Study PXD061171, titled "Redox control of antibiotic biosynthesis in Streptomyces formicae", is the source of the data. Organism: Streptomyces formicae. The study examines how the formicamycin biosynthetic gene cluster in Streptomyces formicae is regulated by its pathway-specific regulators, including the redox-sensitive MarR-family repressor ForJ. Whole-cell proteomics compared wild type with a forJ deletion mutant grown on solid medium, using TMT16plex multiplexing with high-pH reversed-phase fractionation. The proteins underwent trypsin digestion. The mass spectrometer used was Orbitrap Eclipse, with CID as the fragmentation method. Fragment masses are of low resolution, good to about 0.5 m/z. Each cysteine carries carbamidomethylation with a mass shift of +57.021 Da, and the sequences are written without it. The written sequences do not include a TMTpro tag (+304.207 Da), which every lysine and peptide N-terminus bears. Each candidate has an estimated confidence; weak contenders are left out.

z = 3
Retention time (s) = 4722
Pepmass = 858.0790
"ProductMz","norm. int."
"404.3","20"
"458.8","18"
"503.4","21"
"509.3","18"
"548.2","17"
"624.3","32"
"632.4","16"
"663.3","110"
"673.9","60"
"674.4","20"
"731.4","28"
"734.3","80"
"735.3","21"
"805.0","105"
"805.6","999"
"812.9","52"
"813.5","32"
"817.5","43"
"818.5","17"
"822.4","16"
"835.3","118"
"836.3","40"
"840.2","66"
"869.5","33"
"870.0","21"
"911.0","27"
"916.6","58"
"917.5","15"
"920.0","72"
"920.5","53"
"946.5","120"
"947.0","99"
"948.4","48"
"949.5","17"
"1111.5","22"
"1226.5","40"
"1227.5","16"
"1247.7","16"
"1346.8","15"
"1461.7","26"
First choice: VVEGQVTDDVDYLTADEEDR 99%
Modified residues: only the fixed ones | Molecular formula: C102[13C]7H171N25[15N]2O44 | Bonds covered: 13 of 19 | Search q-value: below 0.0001 | From protein: DNA-directed RNA polymerase subunit beta (rpoB, A0A291QE99) | Position in protein: 505-524 | Organism: Streptomyces formicae
Fragment ions: 404.3 -> b1, 503.4 -> b2, 548.2 -> y4, 624.3 -> b9^2, 632.4 -> b3, 663.3 -> y5, 673.9 -> b10^2, 731.4 -> b11^2, 734.3 -> y6, 735.3 -> y6 13C, 812.9 -> b12^2, 817.5 -> b5, 818.5 -> b5 13C, 835.3 -> y7, 836.3 -> y7 13C, 911.0 -> b14-H2O^2, 916.6 -> b6, 917.5 -> b6 13C, 920.0 -> b14^2, 946.5 -> b15-H2O^2, 948.4 -> y8, 949.5 -> y8 13C, 1111.5 -> y9, 1226.5 -> y10, 1227.5 -> y10 13C, 1247.7 -> b9, 1346.8 -> b10, 1461.7 -> b11